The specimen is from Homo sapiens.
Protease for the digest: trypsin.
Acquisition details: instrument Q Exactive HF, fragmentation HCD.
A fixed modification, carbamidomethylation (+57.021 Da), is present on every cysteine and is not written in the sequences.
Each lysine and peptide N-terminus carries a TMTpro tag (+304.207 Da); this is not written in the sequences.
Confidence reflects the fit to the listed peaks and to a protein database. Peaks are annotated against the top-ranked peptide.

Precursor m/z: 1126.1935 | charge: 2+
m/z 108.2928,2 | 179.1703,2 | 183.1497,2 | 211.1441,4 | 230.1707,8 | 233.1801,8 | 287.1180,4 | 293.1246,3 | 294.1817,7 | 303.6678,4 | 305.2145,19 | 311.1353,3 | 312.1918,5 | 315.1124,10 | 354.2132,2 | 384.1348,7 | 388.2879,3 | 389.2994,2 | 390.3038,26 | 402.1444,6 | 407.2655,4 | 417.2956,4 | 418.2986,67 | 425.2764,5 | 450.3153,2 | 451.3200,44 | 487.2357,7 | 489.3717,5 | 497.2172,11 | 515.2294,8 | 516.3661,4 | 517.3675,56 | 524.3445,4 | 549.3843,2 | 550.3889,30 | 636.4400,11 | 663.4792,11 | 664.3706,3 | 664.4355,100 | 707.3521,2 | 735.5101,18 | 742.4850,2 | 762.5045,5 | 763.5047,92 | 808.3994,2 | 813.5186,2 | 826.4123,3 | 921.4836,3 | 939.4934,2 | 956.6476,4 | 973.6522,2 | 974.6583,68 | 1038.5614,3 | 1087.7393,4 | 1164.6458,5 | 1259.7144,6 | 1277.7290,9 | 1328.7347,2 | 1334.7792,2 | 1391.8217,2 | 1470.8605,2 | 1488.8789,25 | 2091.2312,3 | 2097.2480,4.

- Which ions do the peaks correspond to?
  451.3200 y1 +K, 550.3889 y2 +V, 663.4792 y3 +I, 974.6583 y6 +PLT, 1087.7393 y7 +I, 1391.8217 y10 +GCS, 1488.8789 y11 +P, 418.2986 b1 +I, 517.3675 b2 +V, 664.4355 b3 +F, 763.5047 b4 +V, 1164.6458 b8, 1277.7290 b9 +I, 956.6476 y6-H2O, 1470.8605 y11-H2O, 1259.7144 b9-H2O, 390.3038 a1, 489.3717 a2, 636.4400 a3, 735.5101 a4, 183.1497 internal IP-CO, 211.1441 internal IP, 294.1817 internal PLT-H2O, 312.1918 internal PLT, 315.1124 internal PGC, 402.1444 internal PGCS, 425.2764 internal IPLT, 515.2294 internal PGCSI, 524.3445 internal PLTIV, 305.2145 intact tag

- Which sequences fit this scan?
  #1 IVFVPGCSIPLTIVK [almost certain, 99%]

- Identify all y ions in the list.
  y1, y2, y3, y6, y7, y10 and y11.

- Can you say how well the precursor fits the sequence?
  Taking 1126.1908 as the calculated m/z, the error equals +2.4 ppm.

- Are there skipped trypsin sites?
  No, none.

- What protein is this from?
  Arginine--tRNA ligase, cytoplasmic (RARS1, P54136), residues 363 to 377.